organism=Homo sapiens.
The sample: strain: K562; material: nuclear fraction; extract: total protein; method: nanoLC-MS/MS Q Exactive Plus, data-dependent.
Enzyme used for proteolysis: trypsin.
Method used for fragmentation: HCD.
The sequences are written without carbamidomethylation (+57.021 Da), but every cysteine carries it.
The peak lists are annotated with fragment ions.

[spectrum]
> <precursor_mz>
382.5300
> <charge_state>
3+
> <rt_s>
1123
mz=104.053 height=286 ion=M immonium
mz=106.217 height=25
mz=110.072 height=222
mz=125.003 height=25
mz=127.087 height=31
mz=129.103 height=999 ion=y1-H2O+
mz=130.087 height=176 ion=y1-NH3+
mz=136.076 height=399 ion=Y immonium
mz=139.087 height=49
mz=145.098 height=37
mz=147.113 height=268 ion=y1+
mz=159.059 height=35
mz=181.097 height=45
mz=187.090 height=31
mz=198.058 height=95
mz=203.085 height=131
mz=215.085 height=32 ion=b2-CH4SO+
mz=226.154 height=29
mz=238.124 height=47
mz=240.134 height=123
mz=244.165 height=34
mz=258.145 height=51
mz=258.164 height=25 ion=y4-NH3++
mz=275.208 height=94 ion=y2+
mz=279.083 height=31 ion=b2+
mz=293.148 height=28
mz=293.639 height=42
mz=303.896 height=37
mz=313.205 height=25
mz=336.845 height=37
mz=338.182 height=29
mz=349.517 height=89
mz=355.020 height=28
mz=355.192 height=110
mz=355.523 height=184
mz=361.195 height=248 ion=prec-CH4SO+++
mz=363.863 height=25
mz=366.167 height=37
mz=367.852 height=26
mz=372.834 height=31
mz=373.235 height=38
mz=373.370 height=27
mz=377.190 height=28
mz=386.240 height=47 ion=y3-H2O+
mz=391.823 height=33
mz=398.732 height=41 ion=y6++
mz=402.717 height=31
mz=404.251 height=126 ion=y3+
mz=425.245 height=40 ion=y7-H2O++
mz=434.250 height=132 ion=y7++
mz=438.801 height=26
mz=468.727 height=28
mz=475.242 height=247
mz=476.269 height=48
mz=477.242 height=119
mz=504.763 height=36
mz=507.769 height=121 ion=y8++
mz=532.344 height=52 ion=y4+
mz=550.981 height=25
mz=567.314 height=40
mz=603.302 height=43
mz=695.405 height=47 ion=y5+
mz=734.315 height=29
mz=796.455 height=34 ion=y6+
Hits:
1) MM(+15.99)ATYKEKK	0.80
2) M(+15.99)MATYKEKK	0.15
The fragments leave the site open.
Source protein: Succinate dehydrogenase [ubiquinone] iron-sulfur subunit, mitochondrial (SDHB, P21912)
Protein positions: 269-277
Organism: Homo sapiens
Observed mass: 1144.568 Da